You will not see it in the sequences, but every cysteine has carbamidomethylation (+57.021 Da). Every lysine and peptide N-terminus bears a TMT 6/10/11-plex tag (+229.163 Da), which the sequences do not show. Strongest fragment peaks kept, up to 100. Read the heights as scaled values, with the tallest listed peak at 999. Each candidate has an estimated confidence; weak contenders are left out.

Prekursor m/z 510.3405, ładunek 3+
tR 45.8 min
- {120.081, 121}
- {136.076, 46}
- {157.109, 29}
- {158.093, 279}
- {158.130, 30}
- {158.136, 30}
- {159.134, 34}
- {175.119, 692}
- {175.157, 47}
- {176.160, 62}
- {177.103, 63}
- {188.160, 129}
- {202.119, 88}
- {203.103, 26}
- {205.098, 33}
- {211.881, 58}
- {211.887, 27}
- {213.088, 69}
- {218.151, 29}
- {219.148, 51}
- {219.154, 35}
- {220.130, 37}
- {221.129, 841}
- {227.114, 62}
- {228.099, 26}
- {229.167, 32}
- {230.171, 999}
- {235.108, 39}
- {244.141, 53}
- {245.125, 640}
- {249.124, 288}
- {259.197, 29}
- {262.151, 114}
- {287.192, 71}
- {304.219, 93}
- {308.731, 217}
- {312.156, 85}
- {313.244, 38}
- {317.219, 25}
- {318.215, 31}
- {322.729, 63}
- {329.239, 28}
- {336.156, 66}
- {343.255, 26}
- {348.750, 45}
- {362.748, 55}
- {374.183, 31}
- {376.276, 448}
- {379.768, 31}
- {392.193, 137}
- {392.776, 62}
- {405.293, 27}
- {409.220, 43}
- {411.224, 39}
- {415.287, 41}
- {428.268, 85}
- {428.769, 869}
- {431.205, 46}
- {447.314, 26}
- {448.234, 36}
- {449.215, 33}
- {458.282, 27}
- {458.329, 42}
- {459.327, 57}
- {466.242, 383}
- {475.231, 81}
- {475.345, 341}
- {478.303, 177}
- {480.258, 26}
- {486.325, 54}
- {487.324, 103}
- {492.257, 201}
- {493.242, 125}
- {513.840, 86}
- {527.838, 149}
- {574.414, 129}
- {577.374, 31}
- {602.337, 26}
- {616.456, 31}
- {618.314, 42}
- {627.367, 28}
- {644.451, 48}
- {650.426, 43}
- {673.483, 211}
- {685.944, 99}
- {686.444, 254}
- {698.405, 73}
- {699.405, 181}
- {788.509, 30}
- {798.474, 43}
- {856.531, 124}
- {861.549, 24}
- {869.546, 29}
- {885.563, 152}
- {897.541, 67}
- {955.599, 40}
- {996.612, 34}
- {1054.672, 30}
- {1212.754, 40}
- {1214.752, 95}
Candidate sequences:
* GKPDVVVK: 99%
Modified residues: only the fixed ones
Monoisotopic mass: 1527.9957 Da
Matched intensity: 35%
Backbone bonds with an ion: 7 of 7
Measured neutral mass: 1528.000 Da
Order taken from the database: none
Identified fragments:
cleaved tag	230.171
a1	259.197
b1	287.192
int. PDV	312.156
b2++	322.729
y1	376.276
int. PDVV	411.224
b4++	428.769
y2	475.345
b5++	478.303
b6++	527.838
y3	574.414
b7++	577.374
a2	616.456
b2	644.451
y4	673.483
y5	788.509
b4	856.531
y6	885.563
b5	955.599
b6	1054.672

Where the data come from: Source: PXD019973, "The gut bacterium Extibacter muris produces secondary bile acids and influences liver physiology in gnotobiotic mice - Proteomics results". Sample species: Mus musculus. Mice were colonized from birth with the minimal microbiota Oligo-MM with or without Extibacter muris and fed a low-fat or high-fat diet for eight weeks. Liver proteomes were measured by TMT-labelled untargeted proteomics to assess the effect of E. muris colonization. Experimental condition: material: liver. enzyme=trypsin. Which instrument? Q Exactive HF.